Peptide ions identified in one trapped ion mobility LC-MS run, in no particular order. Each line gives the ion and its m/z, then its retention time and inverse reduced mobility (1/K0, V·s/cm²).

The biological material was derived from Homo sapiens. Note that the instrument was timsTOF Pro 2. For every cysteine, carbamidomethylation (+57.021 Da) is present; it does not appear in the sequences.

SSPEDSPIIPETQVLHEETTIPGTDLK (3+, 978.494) RT 81.4 min; 1/K0 = 1.079
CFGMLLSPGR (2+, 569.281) RT 68.4 min; 1/K0 = 0.908
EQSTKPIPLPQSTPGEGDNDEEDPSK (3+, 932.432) RT 53.6 min; 1/K0 = 1.019
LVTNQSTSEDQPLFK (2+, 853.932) RT 56.6 min; 1/K0 = 1.132
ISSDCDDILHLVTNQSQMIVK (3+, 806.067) RT 86.1 min; 1/K0 = 0.950
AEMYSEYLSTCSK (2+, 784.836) RT 57.5 min; 1/K0 = 1.050
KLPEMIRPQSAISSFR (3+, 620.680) RT 62.1 min; 1/K0 = 0.897
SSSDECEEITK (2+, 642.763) RT 33.2 min; 1/K0 = 0.958
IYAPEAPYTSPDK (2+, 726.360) RT 53.5 min; 1/K0 = 1.048
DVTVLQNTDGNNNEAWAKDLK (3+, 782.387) RT 65.8 min; 1/K0 = 0.976
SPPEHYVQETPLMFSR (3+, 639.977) RT 62.9 min; 1/K0 = 0.853
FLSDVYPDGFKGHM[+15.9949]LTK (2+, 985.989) RT 60.3 min; 1/K0 = 1.202
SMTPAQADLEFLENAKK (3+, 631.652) RT 71.7 min; 1/K0 = 0.905
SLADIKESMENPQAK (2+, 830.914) RT 51.8 min; 1/K0 = 1.087
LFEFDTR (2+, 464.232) RT 61.0 min; 1/K0 = 0.850
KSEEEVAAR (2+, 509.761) RT 45.6 min; 1/K0 = 0.878
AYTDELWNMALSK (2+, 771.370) RT 83.7 min; 1/K0 = 1.058
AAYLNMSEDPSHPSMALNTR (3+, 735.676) RT 62.0 min; 1/K0 = 0.951
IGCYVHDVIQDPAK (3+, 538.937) RT 53.7 min; 1/K0 = 0.865
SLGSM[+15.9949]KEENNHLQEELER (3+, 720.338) RT 40.0 min; 1/K0 = 0.958
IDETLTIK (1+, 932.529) RT 60.6 min; 1/K0 = 1.051
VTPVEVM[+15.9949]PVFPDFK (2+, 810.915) RT 82.2 min; 1/K0 = 1.072
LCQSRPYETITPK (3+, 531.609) RT 39.6 min; 1/K0 = 0.882
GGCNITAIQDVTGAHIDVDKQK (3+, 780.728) RT 60.2 min; 1/K0 = 1.069
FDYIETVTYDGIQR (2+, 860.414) RT 75.4 min; 1/K0 = 1.109
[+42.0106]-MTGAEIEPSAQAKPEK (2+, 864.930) RT 52.0 min; 1/K0 = 1.139
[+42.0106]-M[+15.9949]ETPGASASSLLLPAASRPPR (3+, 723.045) RT 73.4 min; 1/K0 = 1.027
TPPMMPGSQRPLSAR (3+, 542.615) RT 46.2 min; 1/K0 = 0.894
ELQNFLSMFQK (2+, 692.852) RT 89.7 min; 1/K0 = 0.998
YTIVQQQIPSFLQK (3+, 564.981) RT 78.2 min; 1/K0 = 0.851
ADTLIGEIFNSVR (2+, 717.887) RT 96.1 min; 1/K0 = 1.022
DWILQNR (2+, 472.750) RT 58.9 min; 1/K0 = 0.838
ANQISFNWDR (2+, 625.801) RT 62.2 min; 1/K0 = 0.958
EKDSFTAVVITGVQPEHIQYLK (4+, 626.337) RT 75.5 min; 1/K0 = 0.925
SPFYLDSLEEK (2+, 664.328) RT 70.4 min; 1/K0 = 1.000
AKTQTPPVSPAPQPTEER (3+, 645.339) RT 36.0 min; 1/K0 = 0.915
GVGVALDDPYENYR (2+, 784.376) RT 65.0 min; 1/K0 = 1.050
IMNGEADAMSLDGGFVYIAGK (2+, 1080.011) RT 86.7 min; 1/K0 = 1.246
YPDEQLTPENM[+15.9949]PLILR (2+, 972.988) RT 73.8 min; 1/K0 = 1.169
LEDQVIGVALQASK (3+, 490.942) RT 70.6 min; 1/K0 = 0.838
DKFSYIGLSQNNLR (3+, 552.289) RT 61.8 min; 1/K0 = 0.881
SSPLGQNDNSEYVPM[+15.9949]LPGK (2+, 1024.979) RT 65.5 min; 1/K0 = 1.189
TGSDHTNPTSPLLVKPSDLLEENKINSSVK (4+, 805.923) RT 70.9 min; 1/K0 = 1.078
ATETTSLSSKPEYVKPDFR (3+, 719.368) RT 49.9 min; 1/K0 = 1.015
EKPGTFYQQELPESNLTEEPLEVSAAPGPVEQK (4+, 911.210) RT 79.2 min; 1/K0 = 1.099
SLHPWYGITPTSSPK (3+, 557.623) RT 59.0 min; 1/K0 = 0.878
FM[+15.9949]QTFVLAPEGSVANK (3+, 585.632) RT 68.4 min; 1/K0 = 0.925
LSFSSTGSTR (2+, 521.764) RT 65.0 min; 1/K0 = 0.875
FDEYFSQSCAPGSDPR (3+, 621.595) RT 57.4 min; 1/K0 = 0.925
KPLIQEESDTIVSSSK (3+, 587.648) RT 52.4 min; 1/K0 = 0.869